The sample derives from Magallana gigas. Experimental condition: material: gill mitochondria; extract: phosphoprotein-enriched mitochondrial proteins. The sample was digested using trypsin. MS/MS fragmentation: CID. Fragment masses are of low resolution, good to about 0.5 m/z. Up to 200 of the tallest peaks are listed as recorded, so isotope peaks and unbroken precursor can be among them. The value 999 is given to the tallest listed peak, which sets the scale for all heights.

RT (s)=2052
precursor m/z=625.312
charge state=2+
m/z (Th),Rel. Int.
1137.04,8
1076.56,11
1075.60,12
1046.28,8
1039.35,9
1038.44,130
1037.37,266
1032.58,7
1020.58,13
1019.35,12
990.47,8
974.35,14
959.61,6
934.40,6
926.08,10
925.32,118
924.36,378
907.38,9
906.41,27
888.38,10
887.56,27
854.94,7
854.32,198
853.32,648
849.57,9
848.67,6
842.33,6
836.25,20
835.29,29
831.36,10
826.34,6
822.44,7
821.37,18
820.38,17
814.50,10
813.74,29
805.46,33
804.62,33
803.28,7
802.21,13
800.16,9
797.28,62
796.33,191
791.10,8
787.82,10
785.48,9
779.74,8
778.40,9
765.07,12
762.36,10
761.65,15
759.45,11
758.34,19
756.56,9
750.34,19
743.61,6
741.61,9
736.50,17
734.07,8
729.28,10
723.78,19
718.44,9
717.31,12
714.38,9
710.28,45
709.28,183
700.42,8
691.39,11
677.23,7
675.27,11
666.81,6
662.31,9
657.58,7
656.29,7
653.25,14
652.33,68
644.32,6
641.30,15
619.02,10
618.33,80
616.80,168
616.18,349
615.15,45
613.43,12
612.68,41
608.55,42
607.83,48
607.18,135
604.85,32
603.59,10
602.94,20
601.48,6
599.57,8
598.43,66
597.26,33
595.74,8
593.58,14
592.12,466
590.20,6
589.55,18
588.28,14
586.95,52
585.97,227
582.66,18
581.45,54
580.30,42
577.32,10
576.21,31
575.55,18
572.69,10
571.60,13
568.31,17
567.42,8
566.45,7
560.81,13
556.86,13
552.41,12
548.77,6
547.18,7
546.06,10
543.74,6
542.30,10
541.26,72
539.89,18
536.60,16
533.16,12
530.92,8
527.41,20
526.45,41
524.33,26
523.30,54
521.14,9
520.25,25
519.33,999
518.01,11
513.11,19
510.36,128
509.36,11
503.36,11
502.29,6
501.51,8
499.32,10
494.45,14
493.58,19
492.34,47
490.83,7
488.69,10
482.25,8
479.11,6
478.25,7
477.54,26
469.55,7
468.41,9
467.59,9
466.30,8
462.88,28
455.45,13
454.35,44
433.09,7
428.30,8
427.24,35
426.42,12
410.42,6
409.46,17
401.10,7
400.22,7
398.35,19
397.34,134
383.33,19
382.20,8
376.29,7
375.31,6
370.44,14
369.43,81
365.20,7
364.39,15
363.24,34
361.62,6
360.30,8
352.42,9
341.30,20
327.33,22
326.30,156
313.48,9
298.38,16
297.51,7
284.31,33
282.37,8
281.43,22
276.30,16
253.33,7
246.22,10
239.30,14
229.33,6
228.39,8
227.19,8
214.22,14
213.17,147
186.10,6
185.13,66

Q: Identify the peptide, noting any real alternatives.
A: VILAGSGC(cam)ESTR
Match confidence: 99%

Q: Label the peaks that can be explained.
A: 363.24 y3, 492.34 y4, 652.33 y5, 709.28 y6, 796.33 y7, 853.32 y8, 427.24 y8^2, 924.36 y9, 462.88 y9^2, 1037.37 y10, 519.33 y10^2, 213.17 b2, 326.30 b3, 397.34 b4, 454.35 b5, 541.26 b6, 598.43 b7, 887.56 b9, 835.29 y8-H2O, 906.41 y9-H2O, 510.36 y10-H2O^2, 523.30 b6-H2O, 580.30 b7-H2O, 185.13 a2, 369.43 a4, 616.18 prec-H2O^2, 398.35 b4 M+1, 455.45 b5 M+1, 542.30 b6 M+1, 599.57 b7 M+1, 653.25 y5 M+1, 710.28 y6 M+1, 797.28 y7 M+1, 836.25 y8-H2O M+1, 854.32 y8 M+1, 888.38 b9 M+1, 907.38 y9-H2O M+1, 925.32 y9 M+1, 1038.44 y10 M+1

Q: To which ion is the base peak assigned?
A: That's y10^2 at m/z 519.33, in other words the last 10 residues (LAGSGCESTR), charge 2+.

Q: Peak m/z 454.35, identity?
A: The peak at m/z 454.35 comes from b5, that is, the first 5 residues (VILAG), charge 1+.